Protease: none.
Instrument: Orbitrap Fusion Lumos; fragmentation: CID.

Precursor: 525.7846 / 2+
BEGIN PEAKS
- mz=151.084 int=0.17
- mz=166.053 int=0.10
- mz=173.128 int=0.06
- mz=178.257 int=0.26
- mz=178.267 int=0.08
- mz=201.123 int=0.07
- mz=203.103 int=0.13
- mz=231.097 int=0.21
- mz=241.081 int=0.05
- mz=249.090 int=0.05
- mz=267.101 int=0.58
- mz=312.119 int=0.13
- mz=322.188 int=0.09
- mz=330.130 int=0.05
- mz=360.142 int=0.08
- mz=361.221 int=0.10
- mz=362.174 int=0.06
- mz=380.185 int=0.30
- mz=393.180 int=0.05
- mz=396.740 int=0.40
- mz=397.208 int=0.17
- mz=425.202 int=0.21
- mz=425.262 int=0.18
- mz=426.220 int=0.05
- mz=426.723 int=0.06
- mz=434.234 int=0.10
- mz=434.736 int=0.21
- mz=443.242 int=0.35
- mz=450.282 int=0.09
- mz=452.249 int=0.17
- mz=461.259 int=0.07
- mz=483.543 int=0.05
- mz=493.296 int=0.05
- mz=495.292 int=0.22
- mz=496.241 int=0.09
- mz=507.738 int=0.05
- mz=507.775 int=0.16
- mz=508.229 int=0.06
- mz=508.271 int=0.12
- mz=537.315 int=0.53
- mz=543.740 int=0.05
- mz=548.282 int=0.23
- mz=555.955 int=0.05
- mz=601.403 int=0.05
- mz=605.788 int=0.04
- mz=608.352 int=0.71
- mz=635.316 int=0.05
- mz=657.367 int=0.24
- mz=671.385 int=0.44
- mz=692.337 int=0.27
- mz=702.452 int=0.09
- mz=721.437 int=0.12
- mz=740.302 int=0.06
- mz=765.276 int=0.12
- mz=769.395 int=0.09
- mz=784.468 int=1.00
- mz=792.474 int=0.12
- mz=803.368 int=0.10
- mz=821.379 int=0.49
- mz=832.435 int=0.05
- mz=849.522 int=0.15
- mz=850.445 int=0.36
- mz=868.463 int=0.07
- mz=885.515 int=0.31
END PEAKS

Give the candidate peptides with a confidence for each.
* TVNRTVITM(ox), 90%

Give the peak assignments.
784.468: b7
267.101: y2
671.385: b6
850.445: y7
885.515: b8
380.185: y3
203.103: y2-CH4SO
166.053: y1
201.123: b2
173.128: a2
362.174: y3-H2O
832.435: y7-H2O
249.090: y2-H2O
Likely interfering peptide: EEALASKRF (2+, m/z 525.78): y2 322.188, b3 330.130, y3 450.282, y4 537.315, y5 608.352, y6 721.437, y7 792.474